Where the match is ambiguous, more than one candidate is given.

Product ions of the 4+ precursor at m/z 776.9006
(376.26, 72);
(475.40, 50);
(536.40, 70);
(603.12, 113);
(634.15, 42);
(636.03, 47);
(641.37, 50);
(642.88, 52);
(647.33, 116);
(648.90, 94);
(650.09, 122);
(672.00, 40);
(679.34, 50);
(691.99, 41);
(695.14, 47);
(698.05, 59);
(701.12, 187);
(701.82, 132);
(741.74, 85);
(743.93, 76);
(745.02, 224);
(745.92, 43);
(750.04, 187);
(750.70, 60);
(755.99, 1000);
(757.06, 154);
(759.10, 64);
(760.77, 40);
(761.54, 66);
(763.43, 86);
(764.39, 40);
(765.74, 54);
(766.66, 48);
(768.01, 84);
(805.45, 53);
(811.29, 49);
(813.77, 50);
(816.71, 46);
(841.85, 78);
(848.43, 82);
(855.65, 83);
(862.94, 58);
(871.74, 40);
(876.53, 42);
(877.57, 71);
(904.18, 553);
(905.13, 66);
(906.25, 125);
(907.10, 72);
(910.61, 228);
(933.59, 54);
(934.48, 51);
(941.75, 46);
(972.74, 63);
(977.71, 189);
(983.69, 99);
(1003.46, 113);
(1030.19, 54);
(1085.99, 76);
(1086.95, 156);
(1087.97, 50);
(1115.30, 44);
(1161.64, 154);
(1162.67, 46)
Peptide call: (+229.16)-YVAAELGLDHPGK(+229.16)EYPNIC(+57.02)AGTDR (99%)
PTMs: a TMT 6/10/11-plex tag on the N-terminus, a TMT 6/10/11-plex tag on K13 and carbamidomethylation on C19; Mass error: -2.2 ppm; Intensity explained: 33%; Backbone bonds with an ion: 11 of 23; Taxon: Rattus norvegicus; Observed mass: 3103.573 Da; Order taken from the database: Y1-E5, G12-E14, P16-I18, C19-D23
Interpreted peaks:
603.12  y14^3
647.33  b14^3
650.09  b10^2
679.34  y6
763.43  b5
764.39  b5 iso1
848.43  y21^3 or a6
855.65  y13^2
876.53  b6
904.18  y14^2
933.59  b7
972.74  y15^2
977.71  b23^3
1003.46  y9
1030.19  y16^2
1086.95  y17^2
1115.30  y18^2
1161.64  b9
1162.67  b9 iso1

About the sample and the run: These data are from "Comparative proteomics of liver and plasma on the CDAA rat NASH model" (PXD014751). Material from Rattus norvegicus was analysed. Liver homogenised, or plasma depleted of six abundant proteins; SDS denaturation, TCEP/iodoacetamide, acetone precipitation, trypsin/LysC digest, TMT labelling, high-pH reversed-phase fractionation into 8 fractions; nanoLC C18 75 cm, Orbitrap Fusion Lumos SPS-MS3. Recorded for this sample: strain: Han Wistar (RjHan:WI); time: 12 weeks on diet; diet: CDAA and CSAA animals mixed in one TMT plex. The proteins were cleaved with trypsin. The instrument was Orbitrap Fusion Lumos, and the fragmentation method was CID. Fragment masses are of low resolution, good to about 0.5 m/z.